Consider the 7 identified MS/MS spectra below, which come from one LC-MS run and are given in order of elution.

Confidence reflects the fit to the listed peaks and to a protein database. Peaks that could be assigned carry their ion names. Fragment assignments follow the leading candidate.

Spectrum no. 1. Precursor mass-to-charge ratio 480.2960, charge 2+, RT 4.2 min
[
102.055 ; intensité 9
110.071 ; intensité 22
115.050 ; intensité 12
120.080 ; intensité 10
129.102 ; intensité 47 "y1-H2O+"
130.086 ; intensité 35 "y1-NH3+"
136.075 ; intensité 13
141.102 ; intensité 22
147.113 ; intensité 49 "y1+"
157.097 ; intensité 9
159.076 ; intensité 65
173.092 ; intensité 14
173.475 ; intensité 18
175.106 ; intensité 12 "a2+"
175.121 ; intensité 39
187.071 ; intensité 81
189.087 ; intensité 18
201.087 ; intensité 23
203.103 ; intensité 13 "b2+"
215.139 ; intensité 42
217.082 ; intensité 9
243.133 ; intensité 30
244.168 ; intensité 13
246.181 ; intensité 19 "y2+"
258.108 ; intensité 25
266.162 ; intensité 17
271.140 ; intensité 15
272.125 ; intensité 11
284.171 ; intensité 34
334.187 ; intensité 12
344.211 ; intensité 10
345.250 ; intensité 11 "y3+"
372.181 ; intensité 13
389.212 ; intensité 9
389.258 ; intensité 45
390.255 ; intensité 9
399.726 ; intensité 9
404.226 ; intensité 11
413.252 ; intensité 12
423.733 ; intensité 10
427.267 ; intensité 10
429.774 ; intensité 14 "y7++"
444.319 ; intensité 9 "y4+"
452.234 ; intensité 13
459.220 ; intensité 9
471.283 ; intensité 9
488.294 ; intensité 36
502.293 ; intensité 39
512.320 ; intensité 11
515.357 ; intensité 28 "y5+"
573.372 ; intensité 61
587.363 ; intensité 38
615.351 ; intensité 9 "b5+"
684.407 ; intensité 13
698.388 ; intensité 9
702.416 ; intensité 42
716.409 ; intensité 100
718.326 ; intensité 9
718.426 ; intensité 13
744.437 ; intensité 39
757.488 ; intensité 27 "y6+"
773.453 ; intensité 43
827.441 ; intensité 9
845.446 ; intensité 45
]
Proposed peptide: TTK(+114.04)AVVVK (90%)
Matched intensity: 18% | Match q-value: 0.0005 | Observed mass: 958.577 Da

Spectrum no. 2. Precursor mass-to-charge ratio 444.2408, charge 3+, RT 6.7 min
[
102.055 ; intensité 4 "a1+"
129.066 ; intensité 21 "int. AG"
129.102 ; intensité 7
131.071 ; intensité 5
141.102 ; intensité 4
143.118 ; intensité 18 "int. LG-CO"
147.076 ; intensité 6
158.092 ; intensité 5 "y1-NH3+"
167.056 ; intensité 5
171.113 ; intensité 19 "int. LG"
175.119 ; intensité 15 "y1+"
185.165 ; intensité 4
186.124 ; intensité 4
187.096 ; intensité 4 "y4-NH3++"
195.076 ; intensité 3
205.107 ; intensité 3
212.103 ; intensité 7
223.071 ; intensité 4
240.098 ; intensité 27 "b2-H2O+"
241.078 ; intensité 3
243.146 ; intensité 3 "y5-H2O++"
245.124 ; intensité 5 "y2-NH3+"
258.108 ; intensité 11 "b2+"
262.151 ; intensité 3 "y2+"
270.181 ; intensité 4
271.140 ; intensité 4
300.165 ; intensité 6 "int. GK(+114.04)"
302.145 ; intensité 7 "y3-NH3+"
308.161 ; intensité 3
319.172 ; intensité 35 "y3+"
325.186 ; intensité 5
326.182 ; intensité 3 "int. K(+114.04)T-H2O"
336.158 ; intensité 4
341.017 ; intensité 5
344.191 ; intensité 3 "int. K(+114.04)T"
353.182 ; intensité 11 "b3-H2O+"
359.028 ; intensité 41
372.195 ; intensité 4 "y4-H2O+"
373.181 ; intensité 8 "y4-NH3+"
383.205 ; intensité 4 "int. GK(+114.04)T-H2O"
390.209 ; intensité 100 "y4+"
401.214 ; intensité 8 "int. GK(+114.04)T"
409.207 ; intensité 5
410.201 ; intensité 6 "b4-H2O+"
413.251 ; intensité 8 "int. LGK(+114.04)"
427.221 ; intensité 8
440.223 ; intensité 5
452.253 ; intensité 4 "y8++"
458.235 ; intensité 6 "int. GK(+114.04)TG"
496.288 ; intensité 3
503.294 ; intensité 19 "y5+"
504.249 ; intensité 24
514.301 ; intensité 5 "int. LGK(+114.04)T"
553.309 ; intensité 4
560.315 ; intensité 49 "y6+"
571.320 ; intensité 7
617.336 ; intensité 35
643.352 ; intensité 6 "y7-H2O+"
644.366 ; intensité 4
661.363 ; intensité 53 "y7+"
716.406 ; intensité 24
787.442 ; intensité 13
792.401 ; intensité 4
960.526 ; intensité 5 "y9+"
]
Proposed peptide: EQLGK(+114.04)TGIAGSR (99%)
Matched intensity: 65% | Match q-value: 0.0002 | Observed mass: 1329.701 Da

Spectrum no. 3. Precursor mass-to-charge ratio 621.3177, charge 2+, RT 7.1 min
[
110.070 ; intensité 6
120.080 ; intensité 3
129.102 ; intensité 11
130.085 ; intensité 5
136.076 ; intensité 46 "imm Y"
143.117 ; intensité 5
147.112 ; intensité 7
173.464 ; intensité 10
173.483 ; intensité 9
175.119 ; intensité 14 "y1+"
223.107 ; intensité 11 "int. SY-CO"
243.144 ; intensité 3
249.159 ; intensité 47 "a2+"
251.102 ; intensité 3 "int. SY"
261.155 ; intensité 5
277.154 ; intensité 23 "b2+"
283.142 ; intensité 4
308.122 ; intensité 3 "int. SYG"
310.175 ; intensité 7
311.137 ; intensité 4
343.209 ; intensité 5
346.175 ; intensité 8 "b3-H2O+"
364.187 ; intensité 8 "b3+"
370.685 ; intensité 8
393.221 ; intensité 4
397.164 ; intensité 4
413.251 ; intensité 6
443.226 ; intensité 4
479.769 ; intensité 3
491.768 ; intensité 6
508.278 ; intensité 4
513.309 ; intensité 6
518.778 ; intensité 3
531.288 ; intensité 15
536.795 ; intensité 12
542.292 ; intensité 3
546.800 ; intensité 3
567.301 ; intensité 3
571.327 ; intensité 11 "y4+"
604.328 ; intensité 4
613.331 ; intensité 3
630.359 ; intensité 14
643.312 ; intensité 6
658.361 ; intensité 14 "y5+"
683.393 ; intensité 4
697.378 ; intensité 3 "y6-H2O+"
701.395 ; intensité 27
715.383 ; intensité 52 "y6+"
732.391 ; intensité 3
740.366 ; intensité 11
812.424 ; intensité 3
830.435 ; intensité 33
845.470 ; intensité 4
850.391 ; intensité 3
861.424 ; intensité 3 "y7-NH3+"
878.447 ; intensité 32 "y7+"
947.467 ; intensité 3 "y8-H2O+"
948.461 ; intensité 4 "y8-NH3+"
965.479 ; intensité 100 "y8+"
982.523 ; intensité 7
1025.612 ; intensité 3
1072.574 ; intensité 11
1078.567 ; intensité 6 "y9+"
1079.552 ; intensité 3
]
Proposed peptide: YLSYGSGPK(+114.04)R (99%)
Matched intensity: 56% | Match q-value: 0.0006 | Observed mass: 1240.621 Da

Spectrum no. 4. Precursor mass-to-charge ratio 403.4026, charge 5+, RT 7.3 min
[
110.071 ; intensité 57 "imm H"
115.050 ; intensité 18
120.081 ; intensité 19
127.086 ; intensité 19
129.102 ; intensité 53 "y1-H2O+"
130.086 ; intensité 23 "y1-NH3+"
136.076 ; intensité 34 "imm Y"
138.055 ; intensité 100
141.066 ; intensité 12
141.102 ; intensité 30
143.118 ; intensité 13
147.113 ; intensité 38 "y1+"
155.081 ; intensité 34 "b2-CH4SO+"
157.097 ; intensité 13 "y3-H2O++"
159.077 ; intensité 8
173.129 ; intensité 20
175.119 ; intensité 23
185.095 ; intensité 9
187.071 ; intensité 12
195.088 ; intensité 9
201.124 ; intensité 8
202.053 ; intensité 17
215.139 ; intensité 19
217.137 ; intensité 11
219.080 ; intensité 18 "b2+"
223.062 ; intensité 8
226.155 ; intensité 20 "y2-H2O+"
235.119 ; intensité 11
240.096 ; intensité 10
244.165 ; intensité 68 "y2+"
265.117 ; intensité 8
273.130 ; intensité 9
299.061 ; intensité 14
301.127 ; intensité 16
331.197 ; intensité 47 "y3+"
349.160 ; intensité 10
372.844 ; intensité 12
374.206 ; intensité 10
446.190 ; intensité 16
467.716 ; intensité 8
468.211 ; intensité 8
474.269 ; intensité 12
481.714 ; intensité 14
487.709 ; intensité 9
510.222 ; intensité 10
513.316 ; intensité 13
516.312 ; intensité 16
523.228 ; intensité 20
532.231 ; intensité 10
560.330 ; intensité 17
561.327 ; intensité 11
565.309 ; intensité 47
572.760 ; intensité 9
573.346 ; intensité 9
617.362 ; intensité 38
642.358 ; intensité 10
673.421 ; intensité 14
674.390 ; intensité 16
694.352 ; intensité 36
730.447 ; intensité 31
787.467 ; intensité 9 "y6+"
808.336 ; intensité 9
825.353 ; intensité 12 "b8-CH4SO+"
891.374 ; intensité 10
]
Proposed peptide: AM(+15.99)ADSPHYHTVLTK(+114.04)SPK (90%)
Matched intensity: 33% | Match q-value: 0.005 | Observed mass: 2011.977 Da

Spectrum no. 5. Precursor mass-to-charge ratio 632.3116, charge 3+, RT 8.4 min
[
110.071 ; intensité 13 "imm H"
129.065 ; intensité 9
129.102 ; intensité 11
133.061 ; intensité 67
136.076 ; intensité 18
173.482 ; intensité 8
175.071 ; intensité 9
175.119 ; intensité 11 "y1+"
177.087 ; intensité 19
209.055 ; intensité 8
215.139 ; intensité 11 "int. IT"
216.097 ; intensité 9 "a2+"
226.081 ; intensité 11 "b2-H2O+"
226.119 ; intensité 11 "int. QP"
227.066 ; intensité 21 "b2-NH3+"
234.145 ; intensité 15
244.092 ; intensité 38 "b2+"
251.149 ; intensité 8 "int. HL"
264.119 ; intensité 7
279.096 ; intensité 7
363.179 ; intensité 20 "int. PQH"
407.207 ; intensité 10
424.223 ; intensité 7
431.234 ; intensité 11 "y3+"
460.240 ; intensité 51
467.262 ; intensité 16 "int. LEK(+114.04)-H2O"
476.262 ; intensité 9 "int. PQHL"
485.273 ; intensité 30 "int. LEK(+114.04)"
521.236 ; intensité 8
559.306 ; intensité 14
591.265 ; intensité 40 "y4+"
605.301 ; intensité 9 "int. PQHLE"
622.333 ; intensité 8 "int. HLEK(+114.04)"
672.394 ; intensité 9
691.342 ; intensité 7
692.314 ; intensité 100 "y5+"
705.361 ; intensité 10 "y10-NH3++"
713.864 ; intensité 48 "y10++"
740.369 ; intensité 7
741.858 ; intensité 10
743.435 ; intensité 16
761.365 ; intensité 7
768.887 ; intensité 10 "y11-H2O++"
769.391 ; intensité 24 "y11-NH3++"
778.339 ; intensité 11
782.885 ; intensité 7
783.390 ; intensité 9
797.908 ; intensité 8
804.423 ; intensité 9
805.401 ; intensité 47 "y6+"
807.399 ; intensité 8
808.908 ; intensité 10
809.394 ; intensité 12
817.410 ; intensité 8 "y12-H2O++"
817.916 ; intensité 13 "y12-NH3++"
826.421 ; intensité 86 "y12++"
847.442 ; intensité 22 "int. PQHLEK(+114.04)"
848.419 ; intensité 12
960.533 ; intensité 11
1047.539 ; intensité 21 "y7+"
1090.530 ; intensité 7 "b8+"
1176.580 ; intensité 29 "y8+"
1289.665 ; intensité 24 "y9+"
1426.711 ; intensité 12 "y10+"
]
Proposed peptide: DQPQHLEK(+114.04)ITC(+57.02)QQR (99%)
Matched intensity: 64% | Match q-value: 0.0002 | Observed mass: 1893.913 Da

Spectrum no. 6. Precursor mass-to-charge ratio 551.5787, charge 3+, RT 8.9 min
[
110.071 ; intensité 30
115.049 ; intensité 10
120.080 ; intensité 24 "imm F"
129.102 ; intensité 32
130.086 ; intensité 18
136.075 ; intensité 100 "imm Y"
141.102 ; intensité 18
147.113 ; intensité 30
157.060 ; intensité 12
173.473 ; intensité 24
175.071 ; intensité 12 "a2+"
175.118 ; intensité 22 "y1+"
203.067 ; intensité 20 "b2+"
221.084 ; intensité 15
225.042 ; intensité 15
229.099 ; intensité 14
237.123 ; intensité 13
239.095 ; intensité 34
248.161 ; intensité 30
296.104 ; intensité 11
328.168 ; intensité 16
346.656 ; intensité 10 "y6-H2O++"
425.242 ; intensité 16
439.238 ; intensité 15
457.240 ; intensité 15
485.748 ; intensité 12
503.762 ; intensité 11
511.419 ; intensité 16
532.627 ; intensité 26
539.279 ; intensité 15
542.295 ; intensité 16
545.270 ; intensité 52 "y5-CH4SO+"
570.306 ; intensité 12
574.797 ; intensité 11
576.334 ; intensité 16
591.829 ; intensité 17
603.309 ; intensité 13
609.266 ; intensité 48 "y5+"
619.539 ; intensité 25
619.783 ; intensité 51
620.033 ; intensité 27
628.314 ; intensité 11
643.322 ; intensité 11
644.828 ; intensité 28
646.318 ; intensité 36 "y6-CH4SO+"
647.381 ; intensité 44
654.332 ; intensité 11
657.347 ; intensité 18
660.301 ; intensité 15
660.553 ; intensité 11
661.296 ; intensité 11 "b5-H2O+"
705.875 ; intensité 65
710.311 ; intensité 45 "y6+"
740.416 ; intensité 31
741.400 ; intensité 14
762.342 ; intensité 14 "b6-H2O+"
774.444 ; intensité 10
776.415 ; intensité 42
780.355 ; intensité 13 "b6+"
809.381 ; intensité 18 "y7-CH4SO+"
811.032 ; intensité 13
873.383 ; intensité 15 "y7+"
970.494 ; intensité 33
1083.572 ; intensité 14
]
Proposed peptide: SDSK(+114.04)FTYTGTEM(+15.99)R (90%)
Matched intensity: 30% | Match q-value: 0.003 | Observed mass: 1651.714 Da

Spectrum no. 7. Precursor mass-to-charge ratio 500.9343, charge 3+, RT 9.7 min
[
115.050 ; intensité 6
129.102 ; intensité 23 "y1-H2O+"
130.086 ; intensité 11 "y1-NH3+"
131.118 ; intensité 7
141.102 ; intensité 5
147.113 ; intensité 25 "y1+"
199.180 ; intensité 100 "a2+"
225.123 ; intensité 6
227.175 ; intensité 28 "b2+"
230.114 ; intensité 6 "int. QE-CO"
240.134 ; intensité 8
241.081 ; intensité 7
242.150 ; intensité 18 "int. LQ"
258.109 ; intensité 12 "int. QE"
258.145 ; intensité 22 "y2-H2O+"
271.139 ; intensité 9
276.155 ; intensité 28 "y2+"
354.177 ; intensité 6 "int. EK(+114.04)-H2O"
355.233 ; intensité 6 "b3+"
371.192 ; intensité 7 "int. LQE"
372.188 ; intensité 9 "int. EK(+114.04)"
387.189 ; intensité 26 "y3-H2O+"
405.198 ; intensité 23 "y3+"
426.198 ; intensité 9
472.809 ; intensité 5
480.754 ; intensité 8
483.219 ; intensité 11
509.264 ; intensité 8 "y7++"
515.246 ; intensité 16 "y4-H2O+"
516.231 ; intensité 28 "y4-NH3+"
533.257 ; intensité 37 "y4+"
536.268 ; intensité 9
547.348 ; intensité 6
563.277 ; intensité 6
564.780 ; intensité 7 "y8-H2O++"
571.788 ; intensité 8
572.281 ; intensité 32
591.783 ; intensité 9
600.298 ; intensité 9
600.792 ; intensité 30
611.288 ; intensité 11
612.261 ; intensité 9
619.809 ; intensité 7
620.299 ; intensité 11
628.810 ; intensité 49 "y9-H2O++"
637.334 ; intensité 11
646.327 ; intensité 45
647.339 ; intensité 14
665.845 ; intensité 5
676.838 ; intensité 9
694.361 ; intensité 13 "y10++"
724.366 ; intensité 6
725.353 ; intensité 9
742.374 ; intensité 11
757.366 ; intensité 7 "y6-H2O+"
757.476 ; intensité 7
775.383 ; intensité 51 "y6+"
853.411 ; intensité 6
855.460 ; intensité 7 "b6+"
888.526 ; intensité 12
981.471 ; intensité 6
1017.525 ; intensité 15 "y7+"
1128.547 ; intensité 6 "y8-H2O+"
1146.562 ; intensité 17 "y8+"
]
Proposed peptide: LLQEK(+114.04)ELQEEK (99%)
Matched intensity: 62% | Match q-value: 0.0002 | Observed mass: 1499.781 Da

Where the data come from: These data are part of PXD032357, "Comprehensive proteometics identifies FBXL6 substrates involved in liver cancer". Sample from Mus musculus. The sample: material: liver tissue; health: hepatocellular carcinoma. The digest was prepared with trypsin. Instrument = Orbitrap Fusion; fragmentation = HCD.